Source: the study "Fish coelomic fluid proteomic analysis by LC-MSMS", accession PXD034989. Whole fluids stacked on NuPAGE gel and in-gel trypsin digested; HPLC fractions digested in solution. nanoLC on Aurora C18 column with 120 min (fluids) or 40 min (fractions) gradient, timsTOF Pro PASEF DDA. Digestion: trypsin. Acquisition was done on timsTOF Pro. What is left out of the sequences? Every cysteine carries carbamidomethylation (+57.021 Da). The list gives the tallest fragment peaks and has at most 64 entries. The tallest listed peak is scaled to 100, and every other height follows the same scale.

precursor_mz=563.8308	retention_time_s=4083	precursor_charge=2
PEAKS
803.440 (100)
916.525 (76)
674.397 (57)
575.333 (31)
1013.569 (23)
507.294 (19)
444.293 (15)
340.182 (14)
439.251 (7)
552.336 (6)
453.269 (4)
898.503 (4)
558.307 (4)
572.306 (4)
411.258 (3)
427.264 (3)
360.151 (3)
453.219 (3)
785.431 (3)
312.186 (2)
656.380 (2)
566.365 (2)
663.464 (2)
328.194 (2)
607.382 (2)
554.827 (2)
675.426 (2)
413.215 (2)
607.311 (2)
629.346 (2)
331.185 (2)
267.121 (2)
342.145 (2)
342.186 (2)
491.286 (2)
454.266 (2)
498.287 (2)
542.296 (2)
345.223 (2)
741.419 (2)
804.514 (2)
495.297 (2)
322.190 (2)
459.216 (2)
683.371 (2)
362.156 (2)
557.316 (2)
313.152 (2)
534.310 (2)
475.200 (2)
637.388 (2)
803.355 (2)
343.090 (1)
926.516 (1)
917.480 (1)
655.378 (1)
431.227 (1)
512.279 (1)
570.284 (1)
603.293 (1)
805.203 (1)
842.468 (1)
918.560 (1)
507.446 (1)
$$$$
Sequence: LPLEVMVVAR
Match probability: 99%
Alternative assignments: n/a
Monoisotopic mass: 1125.6580 Da
Error: -9.7 ppm
Intensity explained: 81%
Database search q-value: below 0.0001
From protein: Complement component c3b, tandem duplicate 2 (LOC116065646, A0A8C9XMR8)
Protein positions: 1026-1035
Precursor neutral mass: 1125.647 Da
Order taken from the database: V8-R10
Labelled peaks:
y3-NH3 328.19
PLE internal 340.18
y3 345.22
y4-NH3 427.26
PLEV internal 439.25
y4 444.29
b4 453.27
y9-H2O 2+ 498.29
y9 2+ 507.29
b5 552.34
precursor-H2O 2+ 554.83
y5-NH3 558.31
y5 575.33
a6 655.38
y6 674.40
b6 683.37
y7-H2O 785.43
y7 803.44
y8 916.53
y9 1013.57